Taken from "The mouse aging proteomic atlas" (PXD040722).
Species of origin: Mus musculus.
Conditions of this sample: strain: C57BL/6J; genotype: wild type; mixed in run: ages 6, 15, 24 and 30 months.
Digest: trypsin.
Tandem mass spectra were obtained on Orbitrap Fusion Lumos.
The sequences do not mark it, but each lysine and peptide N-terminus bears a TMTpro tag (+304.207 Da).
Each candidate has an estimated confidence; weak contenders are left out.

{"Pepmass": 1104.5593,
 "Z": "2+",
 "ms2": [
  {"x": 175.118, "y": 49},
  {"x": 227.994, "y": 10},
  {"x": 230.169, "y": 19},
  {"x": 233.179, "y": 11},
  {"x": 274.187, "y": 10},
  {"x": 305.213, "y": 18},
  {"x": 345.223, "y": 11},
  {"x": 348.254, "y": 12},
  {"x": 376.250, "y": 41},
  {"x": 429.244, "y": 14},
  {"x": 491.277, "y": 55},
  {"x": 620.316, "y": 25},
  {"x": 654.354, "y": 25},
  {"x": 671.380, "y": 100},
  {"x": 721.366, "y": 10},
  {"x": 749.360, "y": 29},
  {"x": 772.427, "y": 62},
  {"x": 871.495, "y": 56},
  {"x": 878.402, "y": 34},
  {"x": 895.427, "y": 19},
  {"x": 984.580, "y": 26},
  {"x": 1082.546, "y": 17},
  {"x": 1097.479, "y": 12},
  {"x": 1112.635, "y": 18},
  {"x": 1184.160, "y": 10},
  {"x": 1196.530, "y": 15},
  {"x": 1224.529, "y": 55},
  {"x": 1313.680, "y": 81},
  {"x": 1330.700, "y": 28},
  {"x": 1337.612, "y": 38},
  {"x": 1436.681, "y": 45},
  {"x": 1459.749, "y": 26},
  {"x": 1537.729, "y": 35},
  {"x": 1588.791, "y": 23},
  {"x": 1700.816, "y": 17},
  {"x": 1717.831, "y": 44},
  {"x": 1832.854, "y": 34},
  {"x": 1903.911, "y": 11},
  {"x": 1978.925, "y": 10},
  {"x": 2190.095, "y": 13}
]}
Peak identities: y1+ at 175.118; cleaved tag at 305.213; y3+ at 345.223; a1+ at 348.254; b1+ at 376.250; y4-NH3+ at 429.244; b2+ at 491.277; b3+ at 620.316; y6-NH3+ at 654.354; y6+ at 671.380; y12-H2O++ at 721.366; b4+ at 749.360; y7+ at 772.427; y8+ at 871.495; b5+ at 878.402; y9+ at 984.580; y10+ at 1112.635; a7+ at 1196.530; b7+ at 1224.529; y11-NH3+ at 1313.680; y11+ at 1330.700; b8+ at 1337.612; b9+ at 1436.681; y12+ at 1459.749; b10+ at 1537.729; y13+ at 1588.791; y14-NH3+ at 1700.816; y14+ at 1717.831; y15+ at 1832.854
Sequence: ADEEEW(diox)QIVTPQTGLR (confidence 0.90)
Molecular formula: C89[13C]7H151N23[15N]2O34
Calculated monoisotopic mass: 2207.1031 Da
Organism: Mus musculus